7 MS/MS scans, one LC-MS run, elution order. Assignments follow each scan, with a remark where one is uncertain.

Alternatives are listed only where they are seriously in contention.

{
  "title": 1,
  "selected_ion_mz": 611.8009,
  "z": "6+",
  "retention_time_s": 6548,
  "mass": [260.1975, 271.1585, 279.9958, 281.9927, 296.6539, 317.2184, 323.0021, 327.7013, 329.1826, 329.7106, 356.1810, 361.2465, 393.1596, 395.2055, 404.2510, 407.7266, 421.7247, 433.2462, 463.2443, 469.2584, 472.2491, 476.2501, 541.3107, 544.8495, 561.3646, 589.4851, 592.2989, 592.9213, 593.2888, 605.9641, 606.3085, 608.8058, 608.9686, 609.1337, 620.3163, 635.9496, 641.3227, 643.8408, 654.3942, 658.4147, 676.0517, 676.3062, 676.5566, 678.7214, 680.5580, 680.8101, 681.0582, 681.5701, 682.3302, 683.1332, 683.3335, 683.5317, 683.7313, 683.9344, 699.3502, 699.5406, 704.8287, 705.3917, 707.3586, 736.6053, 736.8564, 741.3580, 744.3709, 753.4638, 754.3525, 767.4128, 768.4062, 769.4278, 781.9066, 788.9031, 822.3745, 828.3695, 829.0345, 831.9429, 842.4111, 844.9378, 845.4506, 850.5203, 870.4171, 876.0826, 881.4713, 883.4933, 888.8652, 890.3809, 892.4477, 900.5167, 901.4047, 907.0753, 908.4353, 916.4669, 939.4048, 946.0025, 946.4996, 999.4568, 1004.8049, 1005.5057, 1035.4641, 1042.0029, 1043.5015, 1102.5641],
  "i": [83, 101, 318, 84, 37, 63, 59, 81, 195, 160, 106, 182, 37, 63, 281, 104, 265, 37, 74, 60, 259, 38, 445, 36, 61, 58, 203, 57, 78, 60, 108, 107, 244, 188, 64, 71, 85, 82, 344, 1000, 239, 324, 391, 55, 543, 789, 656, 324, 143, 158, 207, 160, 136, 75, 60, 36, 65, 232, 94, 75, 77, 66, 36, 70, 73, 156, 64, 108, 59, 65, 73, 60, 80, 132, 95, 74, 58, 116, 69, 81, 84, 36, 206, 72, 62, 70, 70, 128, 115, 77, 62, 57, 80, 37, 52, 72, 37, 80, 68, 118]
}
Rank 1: no reliable match
Observed mass: 3664.762 Da

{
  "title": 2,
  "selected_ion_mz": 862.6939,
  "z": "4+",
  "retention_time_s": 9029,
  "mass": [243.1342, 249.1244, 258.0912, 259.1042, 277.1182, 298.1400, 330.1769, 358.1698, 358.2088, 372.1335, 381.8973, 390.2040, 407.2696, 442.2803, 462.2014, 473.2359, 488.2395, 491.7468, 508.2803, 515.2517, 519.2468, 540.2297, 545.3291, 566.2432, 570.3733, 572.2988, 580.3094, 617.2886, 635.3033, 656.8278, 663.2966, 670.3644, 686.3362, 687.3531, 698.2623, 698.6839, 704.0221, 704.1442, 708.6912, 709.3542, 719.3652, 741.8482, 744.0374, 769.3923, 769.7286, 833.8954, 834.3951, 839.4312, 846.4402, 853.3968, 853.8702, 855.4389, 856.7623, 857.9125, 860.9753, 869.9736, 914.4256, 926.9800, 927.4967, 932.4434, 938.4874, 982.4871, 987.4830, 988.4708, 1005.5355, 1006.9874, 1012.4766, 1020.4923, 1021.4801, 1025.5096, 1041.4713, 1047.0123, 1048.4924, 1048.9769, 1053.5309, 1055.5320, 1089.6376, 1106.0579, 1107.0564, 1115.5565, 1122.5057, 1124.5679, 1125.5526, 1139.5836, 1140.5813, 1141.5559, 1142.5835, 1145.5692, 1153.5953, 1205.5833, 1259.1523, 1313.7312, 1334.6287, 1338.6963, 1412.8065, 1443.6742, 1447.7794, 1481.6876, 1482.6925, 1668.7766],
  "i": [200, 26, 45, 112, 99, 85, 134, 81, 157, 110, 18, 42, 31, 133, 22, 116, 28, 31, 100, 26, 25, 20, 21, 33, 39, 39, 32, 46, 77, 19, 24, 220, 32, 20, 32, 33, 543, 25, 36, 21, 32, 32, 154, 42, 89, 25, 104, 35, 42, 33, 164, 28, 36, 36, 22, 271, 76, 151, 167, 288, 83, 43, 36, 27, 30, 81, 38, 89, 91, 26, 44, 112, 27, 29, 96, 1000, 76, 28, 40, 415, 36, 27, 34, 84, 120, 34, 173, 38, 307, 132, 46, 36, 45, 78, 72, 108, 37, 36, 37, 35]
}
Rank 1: VTGTQ[+0.9840]FPEAPLPVPC[+57.0215]NPNDVSHGYVTVKPGIR (prob. 0.85)
PTMs: deamidation on Q5 and carbamidomethylation on C15
Monoisotopic mass: 3446.7293 Da
Intensity explained: 52%
From protein: Bifunctional epoxide hydrolase 2 (Ephx2, P34914)
Residues: 216-247
Observed mass: 3446.746 Da
Identified fragments:
  249.1244 int. Q[+0.9840]F-CO
  258.0912 int. PC[+57.0215]
  277.1182 int. Q[+0.9840]F
  298.1400 int. PEA
  372.1335 int. PC[+57.0215]N
  442.2803 y4
  488.2395 b5
  508.2803 int. PEAPL
  545.3291 y10^2+
  570.3733 y5
  580.3094 y16^3+
  617.2886 b6-H2O
  635.3033 b6
  698.2623 int. PC[+57.0215]NPND
  704.0221 y19^3+
  769.3923 y21^3+
  769.7286 y21^3+ isotope
  839.4312 y23^3+
  860.9753 y16-H2O^2+
  869.9736 y16^2+
  914.4256 b9-H2O
  926.9800 y17^2+
  932.4434 b9
  938.4874 y26^3+
  1006.9874 y18^2+
  1012.4766 b10-NH3
  1047.0123 y19-NH3^2+
  1055.5320 y19^2+
  1089.6376 y10
  1124.5679 b11-H2O
  1125.5526 b11-NH3
  1142.5835 b11
  1153.5953 y21^2+
  1313.7312 y12
  1338.6963 b13
  1412.8065 y13

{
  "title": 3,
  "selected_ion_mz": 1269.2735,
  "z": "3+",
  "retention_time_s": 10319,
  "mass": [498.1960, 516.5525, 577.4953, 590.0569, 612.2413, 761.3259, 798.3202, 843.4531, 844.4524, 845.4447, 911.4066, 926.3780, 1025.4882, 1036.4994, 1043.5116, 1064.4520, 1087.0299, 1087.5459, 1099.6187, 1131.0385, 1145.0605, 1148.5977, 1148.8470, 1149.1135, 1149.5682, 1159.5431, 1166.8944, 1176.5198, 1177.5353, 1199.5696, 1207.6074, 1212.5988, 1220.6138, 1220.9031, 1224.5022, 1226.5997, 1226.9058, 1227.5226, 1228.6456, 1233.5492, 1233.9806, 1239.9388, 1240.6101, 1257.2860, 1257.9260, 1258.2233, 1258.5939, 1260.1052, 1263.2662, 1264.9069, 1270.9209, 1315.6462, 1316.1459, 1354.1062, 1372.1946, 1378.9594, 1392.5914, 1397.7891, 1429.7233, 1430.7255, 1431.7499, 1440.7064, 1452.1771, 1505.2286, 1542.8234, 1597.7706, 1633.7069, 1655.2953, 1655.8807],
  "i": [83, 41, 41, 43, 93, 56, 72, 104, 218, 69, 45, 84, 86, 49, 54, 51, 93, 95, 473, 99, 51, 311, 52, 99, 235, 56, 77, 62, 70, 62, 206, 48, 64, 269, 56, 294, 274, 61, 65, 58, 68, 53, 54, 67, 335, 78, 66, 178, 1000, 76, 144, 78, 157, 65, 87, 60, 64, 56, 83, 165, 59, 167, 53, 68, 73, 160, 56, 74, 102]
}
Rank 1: EGSSHNWQHITDQIGM[+31.9898]FC[+57.0215]FTGLKPEQVERLTK (prob. 0.35)
Observed mass: 3804.799 Da
Identified fragments:
  498.1960 b5
  612.2413 b6
  798.3202 b7
  926.3780 b8
  1087.0299 y18^2+
  1099.6187 y9
  1176.5198 b10
  1207.6074 y20^2+
  1224.5022 b21-H2O^2+
  1263.2662 parent-H2O^3+
  1315.6462 y22^2+
  1316.1459 y22^2+ isotope
  1354.1062 b23^2+
  1372.1946 y23^2+
  1392.5914 b12
  1397.7891 y12
  1440.7064 y24^2+
  1597.7706 y26^2+
  1633.7069 b14

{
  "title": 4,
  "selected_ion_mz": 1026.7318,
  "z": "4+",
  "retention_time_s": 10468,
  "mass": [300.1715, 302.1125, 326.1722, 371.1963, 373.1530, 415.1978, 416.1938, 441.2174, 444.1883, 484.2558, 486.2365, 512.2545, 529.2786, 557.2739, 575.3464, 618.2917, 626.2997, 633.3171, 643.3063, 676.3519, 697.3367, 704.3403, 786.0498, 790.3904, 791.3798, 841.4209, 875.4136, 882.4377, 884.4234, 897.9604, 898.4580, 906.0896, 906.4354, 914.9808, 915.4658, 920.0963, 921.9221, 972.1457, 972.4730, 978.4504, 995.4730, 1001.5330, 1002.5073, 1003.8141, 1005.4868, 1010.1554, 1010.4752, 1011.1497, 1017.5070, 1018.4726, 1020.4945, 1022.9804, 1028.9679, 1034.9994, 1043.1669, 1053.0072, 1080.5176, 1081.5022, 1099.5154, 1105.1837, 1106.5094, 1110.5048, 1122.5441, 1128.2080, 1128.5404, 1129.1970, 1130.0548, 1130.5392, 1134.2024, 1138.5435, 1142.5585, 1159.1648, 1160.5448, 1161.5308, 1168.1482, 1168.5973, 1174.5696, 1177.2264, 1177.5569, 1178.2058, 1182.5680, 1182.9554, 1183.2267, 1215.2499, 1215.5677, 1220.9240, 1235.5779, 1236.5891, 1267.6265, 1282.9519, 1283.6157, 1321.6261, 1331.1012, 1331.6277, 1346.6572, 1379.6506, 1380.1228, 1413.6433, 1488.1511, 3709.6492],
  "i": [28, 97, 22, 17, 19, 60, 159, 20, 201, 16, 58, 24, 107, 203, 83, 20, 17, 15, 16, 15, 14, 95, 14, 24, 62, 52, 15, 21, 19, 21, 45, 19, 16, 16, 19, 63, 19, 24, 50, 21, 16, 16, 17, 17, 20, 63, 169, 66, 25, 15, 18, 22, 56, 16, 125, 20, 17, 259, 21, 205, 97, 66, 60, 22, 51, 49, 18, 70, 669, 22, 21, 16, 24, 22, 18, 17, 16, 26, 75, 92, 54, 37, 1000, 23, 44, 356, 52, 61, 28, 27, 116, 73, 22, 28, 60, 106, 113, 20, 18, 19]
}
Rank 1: AADWLFSADVNRPPGSTVYTC[+57.0215]M[+31.9898]LNQRGGTESDLTVSR (prob. 0.35)
Observed mass: 4102.898 Da
Identified fragments:
  300.1715 int. WL
  302.1125 int. DW
  373.1530 int. ADW
  415.1978 int. DWL
  416.1938 a4
  444.1883 b4
  486.2365 int. ADWL
  529.2786 a5
  557.2739 b5
  575.3464 y5
  704.3403 b6
  790.3904 b15-H2O^2+
  791.3798 b7
  884.4234 b17-H2O^2+
  906.4354 y8
  920.0963 y25^3+
  972.1457 y26^3+
  972.4730 y26^3+ isotope
  978.4504 y17^2+
  1010.1554 y27^3+
  1028.9679 y18^2+
  1043.1669 y28^3+
  1081.5022 y29^3+
  1105.1837 y30^3+
  1110.5048 y19^2+
  1134.2024 y31^3+
  1183.2267 y32^3+
  1220.9240 y33^3+
  1282.9519 y34^3+
  1331.1012 y24^2+
  1346.6572 b12
  1379.6506 y25^2+

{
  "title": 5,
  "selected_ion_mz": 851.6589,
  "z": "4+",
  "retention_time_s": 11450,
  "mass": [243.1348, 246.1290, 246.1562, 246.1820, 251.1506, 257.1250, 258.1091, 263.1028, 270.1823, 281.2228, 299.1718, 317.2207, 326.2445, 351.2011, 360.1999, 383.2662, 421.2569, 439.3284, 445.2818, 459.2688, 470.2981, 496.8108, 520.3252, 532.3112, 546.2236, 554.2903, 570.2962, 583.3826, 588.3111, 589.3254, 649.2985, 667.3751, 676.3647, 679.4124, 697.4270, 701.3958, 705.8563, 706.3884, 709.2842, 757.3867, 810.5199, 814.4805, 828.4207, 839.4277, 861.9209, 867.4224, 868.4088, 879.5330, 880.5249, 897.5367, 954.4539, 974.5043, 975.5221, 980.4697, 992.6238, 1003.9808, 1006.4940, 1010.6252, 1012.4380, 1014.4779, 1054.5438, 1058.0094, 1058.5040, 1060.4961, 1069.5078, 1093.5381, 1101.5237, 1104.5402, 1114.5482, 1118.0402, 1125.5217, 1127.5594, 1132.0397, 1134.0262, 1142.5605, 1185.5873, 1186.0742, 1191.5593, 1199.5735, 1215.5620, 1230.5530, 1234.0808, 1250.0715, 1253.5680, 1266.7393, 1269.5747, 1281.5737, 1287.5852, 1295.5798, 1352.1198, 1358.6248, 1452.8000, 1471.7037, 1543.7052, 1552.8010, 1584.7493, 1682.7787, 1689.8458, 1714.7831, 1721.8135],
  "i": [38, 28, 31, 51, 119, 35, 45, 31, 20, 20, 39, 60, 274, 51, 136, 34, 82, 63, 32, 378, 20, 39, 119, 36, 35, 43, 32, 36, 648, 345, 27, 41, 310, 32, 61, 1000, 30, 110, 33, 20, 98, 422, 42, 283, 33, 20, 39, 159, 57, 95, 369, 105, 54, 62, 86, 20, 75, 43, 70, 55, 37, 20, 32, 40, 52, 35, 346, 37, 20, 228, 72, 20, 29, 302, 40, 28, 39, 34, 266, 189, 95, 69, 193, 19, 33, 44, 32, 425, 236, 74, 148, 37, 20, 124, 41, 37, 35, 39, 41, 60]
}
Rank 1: HLGIVGEC[+57.0215]NIQFALHPTSM[+31.9898]EYC[+57.0215]IIEVNAR (prob. 0.85)
PTMs: carbamidomethylation on C8, dioxidation on M19 and carbamidomethylation on C22
Monoisotopic mass: 3402.6159 Da
Intensity explained: 43%
From protein: Carbamoyl-phosphate synthase [ammonia], mitochondrial (Cps1, Q8C196)
Residues: 690-718
Observed mass: 3402.606 Da
Identified fragments:
  243.1348 int. IE
  246.1562 y2
  251.1506 b2
  270.1823 int. GIV
  351.2011 y6^2+
  360.1999 y3
  383.2662 int. LGIV
  421.2569 b4
  459.2688 y4
  520.3252 b5
  570.2962 y5-H2O
  588.3111 y5
  701.3958 y6
  706.3884 b7
  814.4805 y7
  974.5043 y8
  980.4697 b9
  1060.4961 b19-H2O^2+
  1069.5078 b19^2+
  1093.5381 b10
  1125.5217 b20-NH3^2+
  1134.0262 b20^2+
  1215.5620 b21^2+
  1295.5798 b22^2+
  1352.1198 b23^2+
  1552.8010 b14
  1689.8458 b15
  1714.7831 y14

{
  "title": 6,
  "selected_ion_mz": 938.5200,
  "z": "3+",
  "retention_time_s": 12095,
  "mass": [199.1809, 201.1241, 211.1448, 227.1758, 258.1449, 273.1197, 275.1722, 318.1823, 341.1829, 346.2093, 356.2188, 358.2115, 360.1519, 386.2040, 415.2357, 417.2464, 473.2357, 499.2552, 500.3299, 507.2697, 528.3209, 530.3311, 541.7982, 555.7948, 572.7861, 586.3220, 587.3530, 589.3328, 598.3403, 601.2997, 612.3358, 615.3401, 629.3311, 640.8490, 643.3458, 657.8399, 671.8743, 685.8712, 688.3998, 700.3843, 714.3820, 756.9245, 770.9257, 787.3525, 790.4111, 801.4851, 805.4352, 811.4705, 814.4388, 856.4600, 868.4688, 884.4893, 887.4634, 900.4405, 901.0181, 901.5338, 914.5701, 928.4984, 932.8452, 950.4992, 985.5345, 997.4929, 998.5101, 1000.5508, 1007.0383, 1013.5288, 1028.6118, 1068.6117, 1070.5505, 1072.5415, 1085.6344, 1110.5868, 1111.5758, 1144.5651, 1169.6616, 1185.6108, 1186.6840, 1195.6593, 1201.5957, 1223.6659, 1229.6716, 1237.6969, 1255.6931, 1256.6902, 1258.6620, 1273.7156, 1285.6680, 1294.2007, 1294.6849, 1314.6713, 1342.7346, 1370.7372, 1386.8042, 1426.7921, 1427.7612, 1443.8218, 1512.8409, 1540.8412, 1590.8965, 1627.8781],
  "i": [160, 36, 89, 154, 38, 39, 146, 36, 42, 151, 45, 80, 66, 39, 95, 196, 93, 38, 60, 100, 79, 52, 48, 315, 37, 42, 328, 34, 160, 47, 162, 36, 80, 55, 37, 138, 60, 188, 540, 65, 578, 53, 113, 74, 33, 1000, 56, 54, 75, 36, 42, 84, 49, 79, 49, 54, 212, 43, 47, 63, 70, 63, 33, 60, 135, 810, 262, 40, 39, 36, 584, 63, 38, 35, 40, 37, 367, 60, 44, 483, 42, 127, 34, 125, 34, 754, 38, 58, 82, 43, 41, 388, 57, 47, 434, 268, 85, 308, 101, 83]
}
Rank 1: ILESDRK[+42.0106]EPLFGISTGNIITGLAAGAK (prob. 0.85)
PTMs: acetylation on K7
Monoisotopic mass: 2812.5335 Da
Intensity explained: 82%
From protein: Carbamoyl-phosphate synthase [ammonia], mitochondrial (Cps1, Q8C196)
Residues: 281-307
Observed mass: 2812.538 Da
Identified fragments:
  199.1809 a2
  201.1241 y2-NH3
  211.1448 int. PL
  227.1758 b2
  258.1449 y3-NH3
  273.1197 int. TGN
  275.1722 y3
  318.1823 int. LFG
  346.2093 y4
  356.2188 b3
  358.2115 int. PLF
  360.1519 int. STGN
  386.2040 int. TGNI
  415.2357 int. PLFG
  417.2464 y5
  507.2697 b8^2+
  528.3209 int. PLFGI
  530.3311 y6
  555.7948 b9^2+
  587.3530 y7
  612.3358 b10^2+
  685.8712 b11^2+
  688.3998 y8
  714.3820 b6
  770.9257 b13^2+
  801.4851 y9
  805.4352 b14-H2O^2+
  814.4388 b14^2+
  884.4893 b7
  901.0181 y19^2+
  914.5701 y10
  932.8452 parent-NH3^3+
  950.4992 b17^2+
  985.5345 a8
  1007.0383 b18^2+
  1013.5288 b8
  1028.6118 y11
  1068.6117 y12-NH3
  1085.6344 y12
  1110.5868 b9
  1169.6616 y13-NH3
  1186.6840 y13
  1223.6659 b10
  1229.6716 y24^2+
  1255.6931 y14-H2O
  1256.6902 y14-NH3
  1273.7156 y14
  1294.2007 y25^2+
  1342.7346 a11
  1370.7372 b11
  1386.8042 y15
  1426.7921 y16-NH3
  1427.7612 b12
  1443.8218 y16
  1512.8409 a13
  1540.8412 b13
  1590.8965 y17
  1627.8781 b14

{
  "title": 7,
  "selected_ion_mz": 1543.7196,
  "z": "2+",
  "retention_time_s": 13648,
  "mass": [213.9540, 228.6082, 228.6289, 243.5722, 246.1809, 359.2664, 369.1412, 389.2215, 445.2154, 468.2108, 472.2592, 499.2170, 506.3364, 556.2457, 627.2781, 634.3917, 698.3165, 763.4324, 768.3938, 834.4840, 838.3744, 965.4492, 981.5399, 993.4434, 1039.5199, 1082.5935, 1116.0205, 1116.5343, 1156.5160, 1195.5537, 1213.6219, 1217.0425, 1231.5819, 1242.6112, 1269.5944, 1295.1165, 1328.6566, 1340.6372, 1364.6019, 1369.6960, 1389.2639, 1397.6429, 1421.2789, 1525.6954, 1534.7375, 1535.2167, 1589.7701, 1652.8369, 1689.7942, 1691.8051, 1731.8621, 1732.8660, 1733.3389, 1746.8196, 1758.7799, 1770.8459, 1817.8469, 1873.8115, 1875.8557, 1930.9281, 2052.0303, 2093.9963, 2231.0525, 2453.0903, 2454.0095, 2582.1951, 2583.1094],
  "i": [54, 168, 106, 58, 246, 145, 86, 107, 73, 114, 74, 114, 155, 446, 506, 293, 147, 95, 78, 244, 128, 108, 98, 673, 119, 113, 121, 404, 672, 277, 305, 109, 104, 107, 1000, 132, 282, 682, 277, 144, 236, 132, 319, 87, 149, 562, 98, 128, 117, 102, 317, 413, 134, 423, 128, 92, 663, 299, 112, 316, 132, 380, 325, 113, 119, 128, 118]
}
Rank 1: C[+39.9949]LELGAASAHYIAGTMEDMTFAEQFIVK (prob. 0.70)
Observed mass: 3085.425 Da
Identified fragments:
  246.1809 y2
  359.2664 y3
  389.2215 int. QFI
  499.2170 b4
  506.3364 y4
  556.2457 b5
  627.2781 b6
  634.3917 y5
  698.3165 b7
  763.4324 y6
  834.4840 y7
  838.3744 b9-H2O
  965.4492 a10
  981.5399 y8
  993.4434 b10
  1082.5935 y9
  1116.0205 y19^2+
  1156.5160 b11
  1213.6219 y10
  1269.5944 b12
  1328.6566 y11
  1340.6372 b13
  1364.6019 b25^2+
  1397.6429 b14
  1534.7375 parent-H2O^2+
  1535.2167 parent-NH3^2+
  1689.7942 y14
  1746.8196 y15
  1758.7799 b17
  1817.8469 y16
  1873.8115 b18
  1930.9281 y17
  2093.9963 y18
  2231.0525 y19
  2453.0903 b23

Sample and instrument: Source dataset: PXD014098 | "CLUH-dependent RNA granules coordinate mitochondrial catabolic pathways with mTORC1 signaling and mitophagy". Species of origin: Mus musculus. The peptides come from proteins digested with trypsin. Acquired on Q Exactive with HCD.